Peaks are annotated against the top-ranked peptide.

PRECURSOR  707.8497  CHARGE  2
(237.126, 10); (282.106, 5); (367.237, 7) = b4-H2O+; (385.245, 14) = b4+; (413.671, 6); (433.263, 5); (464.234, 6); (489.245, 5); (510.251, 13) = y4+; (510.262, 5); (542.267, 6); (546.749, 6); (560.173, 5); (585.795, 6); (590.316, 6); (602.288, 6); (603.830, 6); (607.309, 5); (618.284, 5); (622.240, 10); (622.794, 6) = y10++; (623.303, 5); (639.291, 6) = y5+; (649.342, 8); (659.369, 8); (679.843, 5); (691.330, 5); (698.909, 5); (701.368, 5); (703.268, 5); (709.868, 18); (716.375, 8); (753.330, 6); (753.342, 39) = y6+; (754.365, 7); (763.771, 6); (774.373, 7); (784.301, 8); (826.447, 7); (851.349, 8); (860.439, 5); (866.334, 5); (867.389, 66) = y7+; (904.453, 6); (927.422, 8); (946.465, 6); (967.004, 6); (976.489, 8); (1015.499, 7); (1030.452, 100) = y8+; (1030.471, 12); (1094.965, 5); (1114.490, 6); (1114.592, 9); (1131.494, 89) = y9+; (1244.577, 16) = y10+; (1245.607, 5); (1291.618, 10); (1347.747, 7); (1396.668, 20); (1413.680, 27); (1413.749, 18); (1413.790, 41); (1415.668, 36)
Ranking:
1) GIITYNNEFDTK (confidence 0.99)
Modified residues: none; Formula: C63H95N15O22; Matched intensity: 43%; Backbone bonds with an ion: 7 of 11; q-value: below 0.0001; Protein match: Sugar epimerase (D1632_06610, A0A3M7LBE6); Residues: 17-28; Neutral mass: 1413.685 Da

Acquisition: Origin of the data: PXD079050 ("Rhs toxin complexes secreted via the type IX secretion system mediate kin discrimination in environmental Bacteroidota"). The origin of the sample is Chryseobacterium nematophagum. Sample conditions: material: culture supernatant (secreted proteins); time: overnight culture; extract: TCA precipitation. For digestion, trypsin was used. Instrument: timsTOF HT.